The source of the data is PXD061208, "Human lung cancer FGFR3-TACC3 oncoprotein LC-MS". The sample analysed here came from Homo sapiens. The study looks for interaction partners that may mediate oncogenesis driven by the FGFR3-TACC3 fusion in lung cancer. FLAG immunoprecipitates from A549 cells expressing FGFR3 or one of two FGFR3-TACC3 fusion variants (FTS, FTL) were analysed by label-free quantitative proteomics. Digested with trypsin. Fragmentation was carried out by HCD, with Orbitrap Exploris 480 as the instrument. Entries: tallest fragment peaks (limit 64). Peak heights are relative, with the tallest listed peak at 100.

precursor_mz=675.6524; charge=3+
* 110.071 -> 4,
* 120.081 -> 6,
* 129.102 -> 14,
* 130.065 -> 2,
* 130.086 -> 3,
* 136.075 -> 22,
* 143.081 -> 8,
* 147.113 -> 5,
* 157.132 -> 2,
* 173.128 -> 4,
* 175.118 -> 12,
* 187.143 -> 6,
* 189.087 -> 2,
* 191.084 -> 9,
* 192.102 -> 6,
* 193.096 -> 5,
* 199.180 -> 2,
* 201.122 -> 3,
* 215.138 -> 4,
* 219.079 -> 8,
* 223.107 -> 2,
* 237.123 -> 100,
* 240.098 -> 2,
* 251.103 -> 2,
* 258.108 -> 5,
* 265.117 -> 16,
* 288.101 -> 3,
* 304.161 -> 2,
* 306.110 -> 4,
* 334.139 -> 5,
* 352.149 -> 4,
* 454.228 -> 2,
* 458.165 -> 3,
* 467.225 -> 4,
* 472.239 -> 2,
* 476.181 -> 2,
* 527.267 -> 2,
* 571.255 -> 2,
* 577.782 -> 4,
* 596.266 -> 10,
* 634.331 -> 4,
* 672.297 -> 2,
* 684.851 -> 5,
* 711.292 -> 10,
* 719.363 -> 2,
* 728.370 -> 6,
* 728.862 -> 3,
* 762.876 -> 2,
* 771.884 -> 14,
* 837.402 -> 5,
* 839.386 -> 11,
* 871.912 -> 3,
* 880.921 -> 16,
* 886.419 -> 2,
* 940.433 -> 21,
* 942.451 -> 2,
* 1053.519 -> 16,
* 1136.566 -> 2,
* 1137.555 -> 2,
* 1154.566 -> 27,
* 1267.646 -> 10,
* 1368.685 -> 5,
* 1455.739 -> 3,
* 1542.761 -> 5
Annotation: 136.08 immonium Y, 175.12 y1, 187.14 internal-TL-CO, 189.09 internal-ST, 191.08 internal-SM-CO, 215.14 internal-TL, 219.08 internal-SM, 223.11 internal-YS-CO, 237.12 a2, 251.10 internal-YS, 265.12 b2, 288.10 internal-SMS-H2O, 304.16 y2, 306.11 internal-SMS, 334.14 b3-H2O, 352.15 b3, 467.23 y3, 527.27 y8++, 577.78 y9++, 596.27 y4, 634.33 y10++, 684.85 y11++, 711.29 y5, 719.36 y12-H2O++, 728.37 y12++, 762.88 y13-H2O++, 771.88 y13++, 837.40 y14++, 839.39 y6, 871.91 y15-H2O++, 880.92 y15++, 940.43 y7, 1053.52 y8, 1136.57 y9-H2O, 1154.57 y9, 1267.65 y10, 1368.69 y11, 1455.74 y12, 1542.76 y13
Peptide: TYSMSSTLTLTKDEYER, 0.99
Formula: C86H137N21O33S
Monoisotopic mass: 2023.9408 Da
Precursor error: -2.7 ppm
Explained intensity: 81%